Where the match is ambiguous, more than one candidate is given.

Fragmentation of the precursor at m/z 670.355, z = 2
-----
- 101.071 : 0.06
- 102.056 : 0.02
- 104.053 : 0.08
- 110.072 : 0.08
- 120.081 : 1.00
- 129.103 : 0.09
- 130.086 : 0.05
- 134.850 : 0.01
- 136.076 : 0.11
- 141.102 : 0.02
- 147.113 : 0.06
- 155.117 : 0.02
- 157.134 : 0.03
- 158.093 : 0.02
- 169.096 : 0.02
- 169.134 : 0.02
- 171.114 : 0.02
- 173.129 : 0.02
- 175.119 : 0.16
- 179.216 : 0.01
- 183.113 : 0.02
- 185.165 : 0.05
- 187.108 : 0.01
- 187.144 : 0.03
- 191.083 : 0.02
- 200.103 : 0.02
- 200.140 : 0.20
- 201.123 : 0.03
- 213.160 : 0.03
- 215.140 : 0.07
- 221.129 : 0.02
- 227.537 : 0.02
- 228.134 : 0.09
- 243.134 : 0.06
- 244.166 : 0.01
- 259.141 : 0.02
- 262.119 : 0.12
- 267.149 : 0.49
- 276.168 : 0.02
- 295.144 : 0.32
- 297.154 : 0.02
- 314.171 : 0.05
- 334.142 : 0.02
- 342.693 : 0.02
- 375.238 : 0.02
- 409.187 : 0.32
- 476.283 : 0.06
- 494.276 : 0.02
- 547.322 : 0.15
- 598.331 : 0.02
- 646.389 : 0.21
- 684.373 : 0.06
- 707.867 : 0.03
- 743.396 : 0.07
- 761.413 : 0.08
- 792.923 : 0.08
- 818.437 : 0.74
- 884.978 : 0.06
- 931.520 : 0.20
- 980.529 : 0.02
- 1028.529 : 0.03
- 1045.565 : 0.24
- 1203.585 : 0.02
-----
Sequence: FFNIGDVATVTR (secure)
Modifications: none
Theoretical neutral mass: 1338.6932 Da
Intensity explained: 75%
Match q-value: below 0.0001
Taxon: Paracoccus denitrificans
Precursor neutral mass: 1338.695 Da
Residues whose order the peaks leave open: none
Assignments:
-----
- 101.071 : 0.06 <unassigned>
- 102.056 : 0.02 <unassigned>
- 104.053 : 0.08 <unassigned>
- 110.072 : 0.08 <unassigned>
- 120.081 : 1.00 <immonium F>
- 129.103 : 0.09 <unassigned>
- 130.086 : 0.05 <unassigned>
- 134.850 : 0.01 <unassigned>
- 136.076 : 0.11 <unassigned>
- 141.102 : 0.02 <unassigned>
- 147.113 : 0.06 <unassigned>
- 155.117 : 0.02 <unassigned>
- 157.134 : 0.03 <unassigned>
- 158.093 : 0.02 <y1-NH3+>
- 169.096 : 0.02 <unassigned>
- 169.134 : 0.02 <unassigned>
- 171.114 : 0.02 <int. IG>
- 173.129 : 0.02 <int. TV-CO>
- 175.119 : 0.16 <y1+>
- 179.216 : 0.01 <unassigned>
- 183.113 : 0.02 <int. TV-H2O>
- 185.165 : 0.05 <unassigned>
- 187.108 : 0.01 <unassigned>
- 187.144 : 0.03 <unassigned>
- 191.083 : 0.02 <unassigned>
- 200.103 : 0.02 <unassigned>
- 200.140 : 0.20 <int. NI-CO>
- 201.123 : 0.03 <int. TV>
- 213.160 : 0.03 <unassigned>
- 215.140 : 0.07 <unassigned>
- 221.129 : 0.02 <unassigned>
- 227.537 : 0.02 <unassigned>
- 228.134 : 0.09 <int. NI>
- 243.134 : 0.06 <unassigned>
- 244.166 : 0.01 <unassigned>
- 259.141 : 0.02 <y2-NH3+>
- 262.119 : 0.12 <int. FN>
- 267.149 : 0.49 <a2+>
- 276.168 : 0.02 <y2+>
- 295.144 : 0.32 <b2+>
- 297.154 : 0.02 <unassigned>
- 314.171 : 0.05 <unassigned>
- 334.142 : 0.02 <unassigned>
- 342.693 : 0.02 <unassigned>
- 375.238 : 0.02 <y3+>
- 409.187 : 0.32 <b3+>
- 476.283 : 0.06 <y4+>
- 494.276 : 0.02 <unassigned>
- 547.322 : 0.15 <y5+>
- 598.331 : 0.02 <unassigned>
- 646.389 : 0.21 <y6+>
- 684.373 : 0.06 <unassigned>
- 707.867 : 0.03 <unassigned>
- 743.396 : 0.07 <unassigned>
- 761.413 : 0.08 <y7+>
- 792.923 : 0.08 <unassigned>
- 818.437 : 0.74 <y8+>
- 884.978 : 0.06 <unassigned>
- 931.520 : 0.20 <y9+>
- 980.529 : 0.02 <unassigned>
- 1028.529 : 0.03 <y10-NH3+>
- 1045.565 : 0.24 <y10+>
- 1203.585 : 0.02 <unassigned>
-----

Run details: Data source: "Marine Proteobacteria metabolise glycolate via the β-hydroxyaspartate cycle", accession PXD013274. Derived from Paracoccus denitrificans PD1222. The sample: strain: PD1222; material: cells; time: mid-exponential phase; extract: SDS lysate, tryptic peptides (SP3). Protease used: trypsin. MS instrument: Q Exactive.